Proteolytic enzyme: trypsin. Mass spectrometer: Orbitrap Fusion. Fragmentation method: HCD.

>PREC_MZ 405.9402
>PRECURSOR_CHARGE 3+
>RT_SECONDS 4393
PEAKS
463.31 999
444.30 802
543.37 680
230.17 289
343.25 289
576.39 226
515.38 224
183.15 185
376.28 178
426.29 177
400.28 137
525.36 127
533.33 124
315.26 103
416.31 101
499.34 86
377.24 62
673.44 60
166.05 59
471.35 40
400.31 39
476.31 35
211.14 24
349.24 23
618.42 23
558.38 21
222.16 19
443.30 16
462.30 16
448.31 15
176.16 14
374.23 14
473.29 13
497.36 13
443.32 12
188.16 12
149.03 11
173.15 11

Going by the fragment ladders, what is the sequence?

Precursor (3+) at m/z 405.9402: neutral mass 1214.799 Da.

y ladder, read from the C-terminal end, beginning with water plus a proton (19.018):
y1 376.28: +357.26 = K(+229.16)
y2 463.31: +87.03 = S
y3 576.39: +113.08 = L/I
y4 673.44: +97.05 = P
Interval from the last y ion to the full peptide (MH+): 542.37 = residues left unassigned

b series, read from the N-terminus, starting from a proton (1.007):
b1 343.25: +342.24 = L/I with the terminal +229.16
b2 444.30: +101.05 = T
b3 543.37: +99.07 = V

matched_peptide = (tmt)-LTVPISK(tmt); calculated_mass = 1214.800 Da. The ladders do not distinguish L from I.

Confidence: 99%
Matched peaks:
ion	m/z
internal-PI-CO	183.15
internal-PI	211.14
intact tag	230.17
a1	315.26
b1	343.25
y1	376.28
a2	416.31
b2-H2O	426.29
b2	444.30
y2	463.31
a3	515.38
b3-H2O	525.36
b3	543.37
y3-H2O	558.38
y3	576.39
y4	673.44